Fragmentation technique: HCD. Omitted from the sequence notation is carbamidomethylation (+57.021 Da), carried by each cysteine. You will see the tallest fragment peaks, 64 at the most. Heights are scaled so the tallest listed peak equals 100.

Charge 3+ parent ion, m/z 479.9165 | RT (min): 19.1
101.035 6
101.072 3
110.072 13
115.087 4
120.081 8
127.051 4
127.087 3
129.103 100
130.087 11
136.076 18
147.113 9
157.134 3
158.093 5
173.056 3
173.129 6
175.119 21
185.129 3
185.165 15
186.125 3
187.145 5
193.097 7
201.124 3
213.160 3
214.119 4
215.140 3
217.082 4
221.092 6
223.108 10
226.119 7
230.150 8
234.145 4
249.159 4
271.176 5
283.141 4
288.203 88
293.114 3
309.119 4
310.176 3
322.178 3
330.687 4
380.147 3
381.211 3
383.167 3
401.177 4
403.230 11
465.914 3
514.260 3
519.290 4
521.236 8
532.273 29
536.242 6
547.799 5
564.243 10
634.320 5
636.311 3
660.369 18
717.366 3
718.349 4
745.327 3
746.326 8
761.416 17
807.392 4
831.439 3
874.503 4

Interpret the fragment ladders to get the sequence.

The precursor at m/z 479.9165 with charge 3+ has a neutral mass of 1436.728 Da.

y ladder, starting at 19.018 for water plus a proton, read from the C-terminus:
y1 175.119: +156.101 = R
y2 288.203: +113.084 = L/I
y3 403.230: +115.027 = D
y4 532.273: +129.043 = E
y5 660.369: +128.096 = K
y6 761.416: +101.047 = T
y7 874.503: +113.087 = L/I
Gap from the last y ion to MH+: 563.23 = a stretch of undetermined residues

Series: b; read from: N-terminus; start: a proton (1.007):
b1 101.035: +100.028 = G with the terminal +43.01
b? 401.177: +300.142 = perhaps H + Y, or N + W (order unknown)
b? 564.243: +163.066 = Y

Sequence with mass gaps: (carb)-G<300.142>YLTKEDLR. Read L as L or I.

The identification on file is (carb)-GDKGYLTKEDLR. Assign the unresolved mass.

300.142: DKG, 300.143 by calculation
The whole peptide comes to 1436.726 Da, against 1436.728 measured.

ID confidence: secure
Matched peaks: 175.119 y1 | 288.203 y2 | 403.230 y3 | 532.273 y4 | 660.369 y5 | 330.687 y5(2+) | 761.416 y6 | 381.211 y6(2+) | 874.503 y7 | 519.290 y8(2+) | 547.799 y9(2+) | 101.035 b1 | 401.177 b4 | 564.243 b5 | 158.093 y1-17 | 271.176 y2-17 | 514.260 y4-18 | 322.178 y5-17(2+) | 383.167 b4-18 | 186.125 int. KG | 187.145 int. LT-28 | 193.097 int. GY-28 | 215.140 int. LT | 221.092 int. GY | 230.150 int. TK | 136.076 immonium Y